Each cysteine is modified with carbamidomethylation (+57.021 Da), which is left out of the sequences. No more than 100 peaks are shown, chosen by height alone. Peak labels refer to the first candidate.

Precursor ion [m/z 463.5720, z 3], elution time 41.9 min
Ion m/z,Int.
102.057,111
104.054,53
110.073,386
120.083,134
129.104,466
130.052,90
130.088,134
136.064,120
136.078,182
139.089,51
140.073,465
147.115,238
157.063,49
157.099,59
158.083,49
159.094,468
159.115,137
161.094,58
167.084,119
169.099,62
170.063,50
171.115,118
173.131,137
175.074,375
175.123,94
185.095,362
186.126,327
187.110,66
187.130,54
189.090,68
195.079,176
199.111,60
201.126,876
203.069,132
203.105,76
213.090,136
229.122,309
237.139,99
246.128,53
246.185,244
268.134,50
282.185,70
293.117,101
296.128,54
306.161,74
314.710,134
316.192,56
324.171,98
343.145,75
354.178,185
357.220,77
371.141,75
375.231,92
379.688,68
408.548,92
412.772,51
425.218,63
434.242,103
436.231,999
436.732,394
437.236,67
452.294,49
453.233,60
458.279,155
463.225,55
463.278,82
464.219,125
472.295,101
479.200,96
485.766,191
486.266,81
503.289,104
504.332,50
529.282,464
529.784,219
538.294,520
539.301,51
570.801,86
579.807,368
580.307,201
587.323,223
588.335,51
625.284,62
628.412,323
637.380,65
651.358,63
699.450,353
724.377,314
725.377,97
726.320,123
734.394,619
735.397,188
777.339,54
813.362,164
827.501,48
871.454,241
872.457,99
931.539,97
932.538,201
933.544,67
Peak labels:
y7²⁺: 436.231
y2-H2O: 201.126
y6: 734.394
y9²⁺: 529.282
y7²⁺ iso1: 436.732
imm(H): 110.073
y10²⁺: 579.807
y7: 871.454
y5: 587.323
y9²⁺ iso1: 529.784
y10²⁺ iso1: 580.307
y8²⁺: 485.766
y6 iso1: 735.397
b2-H2O: 213.090
imm(F): 120.083
a1: 102.057
y4: 472.295
y7 iso1: 872.457
int. SVH: 324.171
y10-H2O²⁺: 570.801
y8²⁺ iso1: 486.266
a2: 203.105
int. SVH-H2O: 306.161
y7²⁺ iso2: 437.236
int. TSVH: 425.218
y3: 316.192
Top candidate: ETTSVHFDRPSL
Est. probability: 0.99
Runners-up: none in contention
Molecular formula: C60H93N17O21 | Precursor error: +15.1 ppm | Backbone bonds with an ion: 8 of 11 | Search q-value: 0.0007 | Measured neutral mass: 1387.694 Da

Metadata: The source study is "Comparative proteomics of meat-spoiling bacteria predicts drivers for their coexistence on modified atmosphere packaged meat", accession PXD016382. Recorded for this sample: material: bacterial cells; medium: meat simulation medium; time: exponential growth phase. The protease here was trypsin. Which instrument and fragmentation? Q Exactive HF-X and HCD.